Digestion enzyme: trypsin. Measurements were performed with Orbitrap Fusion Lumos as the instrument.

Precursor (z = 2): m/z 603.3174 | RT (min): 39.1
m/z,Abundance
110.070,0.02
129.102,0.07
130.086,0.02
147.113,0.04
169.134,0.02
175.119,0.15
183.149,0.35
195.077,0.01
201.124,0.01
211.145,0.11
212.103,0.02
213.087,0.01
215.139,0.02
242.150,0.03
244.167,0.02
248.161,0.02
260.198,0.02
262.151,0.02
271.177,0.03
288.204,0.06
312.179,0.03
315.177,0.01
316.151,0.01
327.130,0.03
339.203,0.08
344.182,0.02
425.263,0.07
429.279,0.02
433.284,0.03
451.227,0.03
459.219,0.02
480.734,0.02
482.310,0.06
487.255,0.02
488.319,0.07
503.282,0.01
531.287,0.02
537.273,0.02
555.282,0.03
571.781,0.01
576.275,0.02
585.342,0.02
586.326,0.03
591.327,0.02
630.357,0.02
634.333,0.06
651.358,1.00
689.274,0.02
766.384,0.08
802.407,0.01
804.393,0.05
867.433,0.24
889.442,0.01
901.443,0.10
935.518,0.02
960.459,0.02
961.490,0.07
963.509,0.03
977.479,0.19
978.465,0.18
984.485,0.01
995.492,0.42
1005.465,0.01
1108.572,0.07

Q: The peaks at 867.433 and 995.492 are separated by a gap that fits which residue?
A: The interval measures 128.059 and matches glutamine (Q), residue mass 128.059.

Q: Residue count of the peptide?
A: Residue count: 10.

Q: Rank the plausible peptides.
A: PIQTDPELHR (confidence 99%)

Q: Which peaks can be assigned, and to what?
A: y1 175.12; y2 312.18; y3 425.26; y5 651.36; y6 766.38; y7 867.43; y8 995.49; y9 1108.57; b2 211.15; b3 339.20; b5 555.28; y5-NH3 634.33; y8-H2O 977.48; y8-NH3 978.47; a2 183.15; internal-DP 213.09; internal-IQ 242.15; imm(H) 110.07

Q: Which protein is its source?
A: Uncharacterized protein (g.20558, A0A1B6FDH6, Cuerna arida), residues 63 to 72.

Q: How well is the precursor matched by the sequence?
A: The calculated m/z comes out at 603.3173, for an error of +0.2 ppm.

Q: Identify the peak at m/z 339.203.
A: m/z: 339.203 | Ion: b3 | Description: the first 3 residues (PIQ), charge 1+

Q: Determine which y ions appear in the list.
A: y1, y2, y3, y5, y6, y7, y8 and y9.